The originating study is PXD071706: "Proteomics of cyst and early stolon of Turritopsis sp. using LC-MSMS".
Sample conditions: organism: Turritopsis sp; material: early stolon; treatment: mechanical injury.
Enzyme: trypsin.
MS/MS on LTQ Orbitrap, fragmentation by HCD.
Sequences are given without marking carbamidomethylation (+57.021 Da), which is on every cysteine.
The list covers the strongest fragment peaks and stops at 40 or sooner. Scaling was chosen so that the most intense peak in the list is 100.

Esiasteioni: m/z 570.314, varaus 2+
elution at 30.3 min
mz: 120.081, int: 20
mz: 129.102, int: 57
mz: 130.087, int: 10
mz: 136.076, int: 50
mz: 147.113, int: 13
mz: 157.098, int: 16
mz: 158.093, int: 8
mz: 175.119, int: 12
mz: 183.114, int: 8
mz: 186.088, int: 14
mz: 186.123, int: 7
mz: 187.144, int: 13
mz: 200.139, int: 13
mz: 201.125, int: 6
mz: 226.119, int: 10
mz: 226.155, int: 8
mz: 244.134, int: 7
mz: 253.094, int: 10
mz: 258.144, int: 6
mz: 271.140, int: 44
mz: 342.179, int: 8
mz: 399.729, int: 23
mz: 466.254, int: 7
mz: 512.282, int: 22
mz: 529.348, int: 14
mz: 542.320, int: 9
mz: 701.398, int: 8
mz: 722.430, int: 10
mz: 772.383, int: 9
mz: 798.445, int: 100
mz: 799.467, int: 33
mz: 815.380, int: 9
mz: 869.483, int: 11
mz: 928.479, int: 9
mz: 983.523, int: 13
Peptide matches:
  GVNAPGDVALAR [99%]
Modifications: none
Chemical formula: C48H82N16O16
Monoisotopic mass: 1138.6095 Da
Intensity explained: 55%
Bonds covered: 6 of 11
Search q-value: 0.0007
Precursor neutral mass: 1138.613 Da
Order not fixed by the main ion series: G1-V2, G6-D7, V8-A11
Fragment matches:
ion	m/z
y1	175.12
y5	529.35
y7	701.40
y8	798.45
y8^2+	399.73
y9	869.48
y10	983.52
b2	157.10
b3	271.14
b4	342.18
y1-NH3	158.09
a2	129.10
internal NA	186.09
internal APG	226.12